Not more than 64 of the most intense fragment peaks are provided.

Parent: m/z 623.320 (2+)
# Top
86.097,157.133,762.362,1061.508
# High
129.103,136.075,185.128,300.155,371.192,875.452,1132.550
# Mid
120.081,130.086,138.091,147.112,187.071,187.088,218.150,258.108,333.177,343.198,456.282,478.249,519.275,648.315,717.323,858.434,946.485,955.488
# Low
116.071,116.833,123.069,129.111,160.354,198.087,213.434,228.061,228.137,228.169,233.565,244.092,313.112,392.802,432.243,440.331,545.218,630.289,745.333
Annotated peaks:
* 147.112 = y1 +K
* 218.150 = y2 +A
* 333.177 = y3 +D
* 432.243 = y4 +V
* 519.275 = y5 +S
* 648.315 = y6 +E
* 762.362 = y7 +N
* 875.452 = y8 +I
* 946.485 = y9 +A
* 1061.508 = y10 +D
* 1132.550 = y11 +A
* 185.128 = b2 +IA
* 300.155 = b3 +D
* 371.192 = b4 +A
* 129.103 = y1-H2O
* 130.086 = y1-NH3
* 745.333 = y7-NH3
* 157.133 = a2
* 343.198 = a4
* 187.071 = int(AD)
* 244.092 = int(NE)
* 258.108 = int(ADA)
* 86.097 = L/I immonium
Top hit: IADAINESVDAK, probability 99%
PTMs: none | Elemental formula: C52H88N14O21 | Explained intensity: 80% | Bond coverage: 11 of 11 | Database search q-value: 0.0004 | Precursor neutral mass: 1244.625 Da

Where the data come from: The biological source of the sample is Flavobacterium johnsoniae. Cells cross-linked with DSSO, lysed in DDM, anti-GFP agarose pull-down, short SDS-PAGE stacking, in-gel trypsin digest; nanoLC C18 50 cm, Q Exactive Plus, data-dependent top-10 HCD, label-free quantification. Sample conditions: strain: CJ1827 (streptomycin-resistant derivative of ATCC 17061); material: cell lysate; medium: Casitone Yeast Extract (CYE); extract: anti-GFP co-immunoprecipitation after DSSO cross-linking. Protease: trypsin. Instrument for these spectra: Q Exactive Plus. Fragment m/z values are singly charged equivalents where a charge could be assigned, and as recorded otherwise.